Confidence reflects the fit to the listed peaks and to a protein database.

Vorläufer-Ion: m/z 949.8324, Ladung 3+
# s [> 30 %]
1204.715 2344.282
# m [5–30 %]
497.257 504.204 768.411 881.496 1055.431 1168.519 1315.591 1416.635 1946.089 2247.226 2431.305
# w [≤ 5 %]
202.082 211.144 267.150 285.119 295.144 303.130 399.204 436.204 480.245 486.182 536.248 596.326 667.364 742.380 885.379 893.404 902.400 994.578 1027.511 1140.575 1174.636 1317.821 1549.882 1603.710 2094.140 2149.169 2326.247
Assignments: y4 497.26 | y5 596.33 | y6 667.36 | y7 768.41 | y8 881.50 | y9 994.58 | y11 1204.72 | y14 1549.88 | y18 1946.09 | y21 2247.23 | y22 2344.28 | y23 2431.31 | b2 202.08 | b3 303.13 | b5 504.20 | b9 902.40 | b3-H2O 285.12 | b9-NH3 885.38 | int. LP 211.14 | int. PPGF 399.20
What it could be:
- NSTNSPPGFPGLETMLPLLLTAVHQGR | confident, 99%
Mods: none; Theoretical neutral mass: 2846.4749 Da; Mass error: +0.2 ppm; Share of listed intensity explained: 75%; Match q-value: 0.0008; Observed mass: 2846.475 Da; Stretches of unproven order: N1-S2, P7-F9, P10-E13, T14-L16, P17-L18, H24-R27

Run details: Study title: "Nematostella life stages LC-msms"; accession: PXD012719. The biological source of the sample is Nematostella vectensis. Digestion of the proteins employed trypsin. What were the spectra measured on? Q Exactive. Where isotope peaks gave a fragment's charge, it was converted to its singly charged m/z.